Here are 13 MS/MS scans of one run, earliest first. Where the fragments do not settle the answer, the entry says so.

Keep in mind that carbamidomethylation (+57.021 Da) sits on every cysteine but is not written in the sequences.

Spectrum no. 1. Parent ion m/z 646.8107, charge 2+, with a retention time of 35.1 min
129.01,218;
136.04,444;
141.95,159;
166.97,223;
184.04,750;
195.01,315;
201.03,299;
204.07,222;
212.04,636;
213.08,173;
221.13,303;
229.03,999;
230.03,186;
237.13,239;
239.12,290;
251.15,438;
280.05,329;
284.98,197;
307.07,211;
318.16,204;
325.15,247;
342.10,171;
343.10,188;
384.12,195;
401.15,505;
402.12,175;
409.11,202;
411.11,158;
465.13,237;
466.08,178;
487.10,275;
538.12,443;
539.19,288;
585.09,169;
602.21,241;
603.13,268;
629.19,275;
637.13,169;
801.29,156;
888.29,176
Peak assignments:
204.07  y2
318.16  y3
465.13  y4
602.21  y5
229.03  b2
342.10  b3
129.01  y1-H2O
212.04  b2-NH3
325.15  b3-NH3
411.11  b4-H2O
201.03  a2
401.15  a4
136.04  Y immonium
Match: NNLSYVHM[Oxidation]NGK - high
Mods: oxidation on M8; Precursor mass error: +6.9 ppm; Explained intensity: 40%; Cleavages seen: 6 of 10; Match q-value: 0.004; Order taken from the database: S4-V6, G10-K11

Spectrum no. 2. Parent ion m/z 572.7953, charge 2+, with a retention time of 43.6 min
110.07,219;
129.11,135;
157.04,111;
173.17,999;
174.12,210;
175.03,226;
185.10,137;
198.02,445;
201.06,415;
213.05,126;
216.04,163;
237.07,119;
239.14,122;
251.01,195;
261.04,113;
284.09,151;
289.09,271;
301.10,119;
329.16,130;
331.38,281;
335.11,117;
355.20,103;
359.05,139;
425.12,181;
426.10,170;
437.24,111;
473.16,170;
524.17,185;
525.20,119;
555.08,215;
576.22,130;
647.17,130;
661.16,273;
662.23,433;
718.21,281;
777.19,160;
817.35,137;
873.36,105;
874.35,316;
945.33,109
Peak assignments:
175.03  y1
425.12  y3
524.17  y4
661.16  y5
331.38  y5^2
873.36  y7
437.24  y7^2
201.06  b2
157.04  y1-H2O
173.17  a2
110.07  H immonium
Match: SLAPDHVSYR - high
Mods: none; Precursor mass error: +7.7 ppm; Explained intensity: 38%; Cleavages seen: 6 of 9; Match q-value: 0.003; Order taken from the database: S1-L2, P4-D5, S8-Y9

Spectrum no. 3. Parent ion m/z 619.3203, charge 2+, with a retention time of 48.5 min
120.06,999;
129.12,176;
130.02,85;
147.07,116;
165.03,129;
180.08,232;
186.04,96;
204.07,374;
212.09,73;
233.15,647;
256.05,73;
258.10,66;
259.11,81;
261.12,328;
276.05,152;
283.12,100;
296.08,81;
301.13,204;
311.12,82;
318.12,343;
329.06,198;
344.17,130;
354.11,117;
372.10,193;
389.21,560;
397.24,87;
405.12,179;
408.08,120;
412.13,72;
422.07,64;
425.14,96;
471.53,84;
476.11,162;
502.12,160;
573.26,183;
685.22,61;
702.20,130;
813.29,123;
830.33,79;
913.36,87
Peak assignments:
147.07  y1
204.07  y2
318.12  y3
389.21  y4
502.12  y5
573.26  y6
702.20  y7
830.33  y8
261.12  b2
408.08  b3
129.12  y1-H2O
186.04  y2-H2O
301.13  y3-NH3
372.10  y4-NH3
685.22  y7-NH3
233.15  a2
Match: FLM[Oxidation]QEAIANGK - high
Mods: oxidation on M3; Precursor mass error: +7.1 ppm; Explained intensity: 51%; Cleavages seen: 9 of 10; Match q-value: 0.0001; Order taken from the database: F1-L2

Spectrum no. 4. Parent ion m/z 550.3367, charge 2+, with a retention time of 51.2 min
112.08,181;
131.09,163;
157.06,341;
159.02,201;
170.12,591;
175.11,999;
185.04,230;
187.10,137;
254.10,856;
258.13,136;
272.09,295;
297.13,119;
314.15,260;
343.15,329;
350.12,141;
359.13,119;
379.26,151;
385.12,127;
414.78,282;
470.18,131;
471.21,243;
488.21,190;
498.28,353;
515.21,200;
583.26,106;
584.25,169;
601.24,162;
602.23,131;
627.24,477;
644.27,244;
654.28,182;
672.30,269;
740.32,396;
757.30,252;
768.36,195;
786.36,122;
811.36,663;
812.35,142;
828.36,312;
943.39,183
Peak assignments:
175.11  y1
515.21  y4
644.27  y5
757.30  y6
379.26  y6^2
828.36  y7
414.78  y7^2
471.21  y8^2
159.02  b2
272.09  b3
343.15  b4
157.06  y1-H2O
314.15  y2-NH3
498.28  y4-NH3
627.24  y5-NH3
740.32  y6-NH3
811.36  y7-NH3
254.10  b3-H2O
131.09  a2
812.35  y7-NH3+i
Match: GTIAIEAIRR - high
Mods: none; Precursor mass error: +7.2 ppm; Explained intensity: 66%; Cleavages seen: 6 of 9; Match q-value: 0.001; Order taken from the database: G1-T2, A7-R9

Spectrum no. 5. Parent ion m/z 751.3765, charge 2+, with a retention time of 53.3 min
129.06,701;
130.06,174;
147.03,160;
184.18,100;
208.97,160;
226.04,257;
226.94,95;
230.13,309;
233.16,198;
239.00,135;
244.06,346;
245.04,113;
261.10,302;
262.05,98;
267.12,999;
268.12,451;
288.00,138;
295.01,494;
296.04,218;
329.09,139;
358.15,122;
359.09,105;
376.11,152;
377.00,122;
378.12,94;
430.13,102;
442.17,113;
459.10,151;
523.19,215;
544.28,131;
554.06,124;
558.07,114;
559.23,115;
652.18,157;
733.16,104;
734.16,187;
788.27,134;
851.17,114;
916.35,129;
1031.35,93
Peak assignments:
147.03  y1
261.10  y2
376.11  y3
295.01  b2
129.06  y1-H2O
244.06  y2-NH3
358.15  y3-H2O
267.12  a2
523.19  y4 or b4
Match: FFIDKTQVM[Oxidation]DNK - high
Mods: oxidation on M9; Precursor mass error: +6.8 ppm; Explained intensity: 43%; Cleavages seen: 4 of 11; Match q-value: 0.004; Order taken from the database: I3-M9

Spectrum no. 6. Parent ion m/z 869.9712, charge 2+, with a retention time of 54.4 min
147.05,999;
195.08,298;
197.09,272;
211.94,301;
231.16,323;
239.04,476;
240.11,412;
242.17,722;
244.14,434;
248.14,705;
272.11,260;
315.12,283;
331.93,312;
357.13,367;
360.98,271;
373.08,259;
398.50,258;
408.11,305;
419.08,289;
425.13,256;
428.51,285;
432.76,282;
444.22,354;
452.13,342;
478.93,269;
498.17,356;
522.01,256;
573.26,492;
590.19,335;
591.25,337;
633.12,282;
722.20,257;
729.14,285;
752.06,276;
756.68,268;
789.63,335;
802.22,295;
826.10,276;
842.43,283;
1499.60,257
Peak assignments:
147.05  y1
248.14  y2
590.19  y5
242.17  b2
357.13  b3
573.26  b5
Match: IKDTDFAKETTQLTK - high
Mods: none; Precursor mass error: +7.5 ppm; Explained intensity: 26%; Cleavages seen: 6 of 14; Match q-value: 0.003; Order taken from the database: I1-K2, T4-D5, F6-T10, T11-L13

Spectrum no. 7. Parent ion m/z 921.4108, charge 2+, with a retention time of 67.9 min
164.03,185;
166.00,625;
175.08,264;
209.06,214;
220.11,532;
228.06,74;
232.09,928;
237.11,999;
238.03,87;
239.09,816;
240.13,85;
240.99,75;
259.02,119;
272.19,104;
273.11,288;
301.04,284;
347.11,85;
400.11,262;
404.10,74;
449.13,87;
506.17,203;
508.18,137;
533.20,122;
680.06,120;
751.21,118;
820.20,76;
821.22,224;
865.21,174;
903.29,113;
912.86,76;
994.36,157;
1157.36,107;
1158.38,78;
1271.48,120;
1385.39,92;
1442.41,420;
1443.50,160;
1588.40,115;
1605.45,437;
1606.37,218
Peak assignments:
175.08  y1
232.09  y2
347.11  y3
533.20  y4
680.06  y5
751.21  y6
865.21  y7
994.36  y8
1157.36  y9
1271.48  y10
1385.39  y11
1442.41  y12
1605.45  y13
237.11  b2
400.11  b3
209.06  a2
820.20  a7
1158.38  y9+i
1443.50  y12+i
1606.37  y13+i
Match: VHYGNNYENAFWDGR - high
Mods: none; Precursor mass error: +8.3 ppm; Explained intensity: 54%; Cleavages seen: 13 of 14; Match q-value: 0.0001; Order taken from the database: V1-H2

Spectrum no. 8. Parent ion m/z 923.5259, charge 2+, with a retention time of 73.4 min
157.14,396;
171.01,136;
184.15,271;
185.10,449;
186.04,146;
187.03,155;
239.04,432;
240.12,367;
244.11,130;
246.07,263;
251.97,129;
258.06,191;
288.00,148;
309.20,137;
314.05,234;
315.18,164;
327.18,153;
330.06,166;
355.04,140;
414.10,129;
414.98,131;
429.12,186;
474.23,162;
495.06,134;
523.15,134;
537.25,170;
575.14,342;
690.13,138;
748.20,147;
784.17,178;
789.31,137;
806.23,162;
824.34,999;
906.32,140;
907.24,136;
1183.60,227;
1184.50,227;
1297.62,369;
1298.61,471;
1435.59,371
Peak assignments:
288.00  y2
185.10  b2
314.05  b3
157.14  a2
Match: ALEVHNGLQQNILQIR - low

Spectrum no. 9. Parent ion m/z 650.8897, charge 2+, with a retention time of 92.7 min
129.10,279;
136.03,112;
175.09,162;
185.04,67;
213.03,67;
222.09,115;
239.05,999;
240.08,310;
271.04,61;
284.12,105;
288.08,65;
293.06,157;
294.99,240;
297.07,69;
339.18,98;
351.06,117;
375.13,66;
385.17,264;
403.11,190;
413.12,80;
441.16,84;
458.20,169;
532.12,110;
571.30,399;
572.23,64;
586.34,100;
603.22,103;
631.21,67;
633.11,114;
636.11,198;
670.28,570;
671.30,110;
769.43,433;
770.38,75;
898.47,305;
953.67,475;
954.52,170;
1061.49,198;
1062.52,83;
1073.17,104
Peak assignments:
175.09  y1
288.08  y2
458.20  y4
571.30  y5
670.28  y6
769.43  y7
898.47  y8
1061.49  y9
403.11  b3
532.12  b4
631.21  b5
271.04  y2-NH3
441.16  y4-NH3
586.34  y10-H2O^2
222.09  b2-H2O
413.12  b7-H2O^2
375.13  a3
603.22  a5
385.17  b3-H2O or y7^2
136.03  Y immonium
572.23  y5+i
671.30  y6+i
770.38  y7+i
1062.52  y9+i
Match: [Gln->pyro-Glu]-QKYEVVLAVLR - high
Mods: cyclisation to pyroglutamate on the N-terminus; Precursor mass error: +7.5 ppm; Explained intensity: 53%; Cleavages seen: 8 of 10; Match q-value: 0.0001; Order taken from the database: Q1-K2, A8-V9

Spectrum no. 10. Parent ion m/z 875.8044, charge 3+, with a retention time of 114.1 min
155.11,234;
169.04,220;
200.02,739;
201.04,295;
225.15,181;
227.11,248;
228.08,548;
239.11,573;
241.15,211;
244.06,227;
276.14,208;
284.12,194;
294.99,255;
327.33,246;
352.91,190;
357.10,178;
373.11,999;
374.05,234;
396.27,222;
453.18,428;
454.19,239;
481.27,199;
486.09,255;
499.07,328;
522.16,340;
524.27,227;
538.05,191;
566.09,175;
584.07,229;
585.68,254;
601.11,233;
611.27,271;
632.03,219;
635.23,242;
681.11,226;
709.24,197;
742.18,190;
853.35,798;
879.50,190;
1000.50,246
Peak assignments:
276.14  y2
373.11  y3
486.09  y4
853.35  y8
1000.50  y9
228.08  b2
635.23  b13^2
200.02  a2
374.05  y3+i
Match: NIVGVTAASIVENEEVFPVNGIPEK - fairly high
Mods: none; Precursor mass error: +8.2 ppm; Explained intensity: 36%; Cleavages seen: 7 of 24; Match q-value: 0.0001; Order taken from the database: N1-I2, V3-N13, E14-V16, P18-G21, E24-K25

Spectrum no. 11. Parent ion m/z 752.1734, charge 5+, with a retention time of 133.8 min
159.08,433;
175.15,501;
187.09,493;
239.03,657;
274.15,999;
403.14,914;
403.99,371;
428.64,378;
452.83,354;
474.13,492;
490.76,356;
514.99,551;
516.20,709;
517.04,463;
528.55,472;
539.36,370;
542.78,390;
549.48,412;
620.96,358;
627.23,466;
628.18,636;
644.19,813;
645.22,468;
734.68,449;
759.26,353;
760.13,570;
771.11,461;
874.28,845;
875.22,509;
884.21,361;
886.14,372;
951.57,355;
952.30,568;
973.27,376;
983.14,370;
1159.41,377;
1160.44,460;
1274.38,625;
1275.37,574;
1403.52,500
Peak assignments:
175.15  y1
274.15  y2
403.14  y3
516.20  y4
644.19  y5
759.26  y6
874.28  y7
973.27  y8
1159.41  y9
1274.38  y10
187.09  b2
474.13  b9^2
951.57  b18^2
159.08  W immonium
875.22  y7+i
1275.37  y10+i
Match: VSFM[Oxidation]HGGTNAIGTSHWSDLVQIKDWVDDQIEVR - fairly high
Mods: oxidation on M4; Precursor mass error: +8.1 ppm; Explained intensity: 46%; Cleavages seen: 13 of 32; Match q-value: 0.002; Order taken from the database: V1-S2, F3-N9, A10-D18, L19-K23

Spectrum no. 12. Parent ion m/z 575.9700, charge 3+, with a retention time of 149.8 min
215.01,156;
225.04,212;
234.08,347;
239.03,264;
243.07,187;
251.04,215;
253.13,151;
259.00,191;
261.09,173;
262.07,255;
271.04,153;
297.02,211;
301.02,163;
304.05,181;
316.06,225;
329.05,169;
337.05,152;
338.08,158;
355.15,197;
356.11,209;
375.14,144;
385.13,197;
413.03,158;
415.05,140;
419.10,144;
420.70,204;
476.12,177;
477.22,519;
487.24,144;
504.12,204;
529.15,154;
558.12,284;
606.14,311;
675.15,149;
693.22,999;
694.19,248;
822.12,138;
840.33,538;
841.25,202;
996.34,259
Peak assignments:
477.22  y4
239.03  y4^2
606.14  y5
693.22  y6
840.33  y7
420.70  y7^2
996.34  y9
262.07  b2
375.14  b3
504.12  b4
259.00  y2-NH3
385.13  b7-H2O^2
234.08  a2
476.12  a4
694.19  y6+i
841.25  y7+i
Match: NFLELLGVFSESNTR - high
Mods: none; Precursor mass error: +8.6 ppm; Explained intensity: 55%; Cleavages seen: 8 of 14; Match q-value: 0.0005; Order taken from the database: N1-F2, G7-V8, S12-R15

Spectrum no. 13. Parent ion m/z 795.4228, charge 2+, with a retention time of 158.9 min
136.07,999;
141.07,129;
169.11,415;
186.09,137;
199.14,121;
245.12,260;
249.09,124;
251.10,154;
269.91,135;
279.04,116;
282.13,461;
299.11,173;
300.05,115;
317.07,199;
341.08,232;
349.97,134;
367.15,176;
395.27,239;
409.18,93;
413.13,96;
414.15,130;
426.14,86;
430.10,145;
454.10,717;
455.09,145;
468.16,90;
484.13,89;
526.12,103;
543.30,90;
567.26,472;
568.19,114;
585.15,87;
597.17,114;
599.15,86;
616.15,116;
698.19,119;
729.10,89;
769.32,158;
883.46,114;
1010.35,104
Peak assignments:
245.12  y2
269.91  b3
341.08  b4
454.10  b5
567.26  b6
698.19  b7
769.32  b8
883.46  b9
426.14  a5
136.07  Y immonium
455.09  b5+i
568.19  b6+i
Match: GDPALIMANLADYLI - high
Mods: none; Precursor mass error: +8.8 ppm; Explained intensity: 46%; Cleavages seen: 8 of 14; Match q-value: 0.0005; Order taken from the database: G1-P3, L10-Y13

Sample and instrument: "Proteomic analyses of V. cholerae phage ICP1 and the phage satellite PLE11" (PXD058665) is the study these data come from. Species listed for the study: Vibrio cholerae O1 biovar El Tor str. N16961 and Vibrio phage ICP1_2006_E. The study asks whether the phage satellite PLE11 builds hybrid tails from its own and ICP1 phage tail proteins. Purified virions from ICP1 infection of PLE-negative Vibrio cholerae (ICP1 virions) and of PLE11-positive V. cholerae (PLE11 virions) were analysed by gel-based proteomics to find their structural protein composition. Recorded for this sample: strain: ICP1_2006_Dha_E deltaCRISPR deltacas2-3; material: purified ICP1 virions; genotype: PLE-negative host; treatment: infection with ICP1_2006_Dha_E deltaCRISPR deltacas2-3 at MOI 2.5. Proteins were digested with trypsin. The fragmentation method was HCD, and the measurements were made on Orbitrap Fusion Lumos. Expect fragment mass errors of up to 0.5 m/z.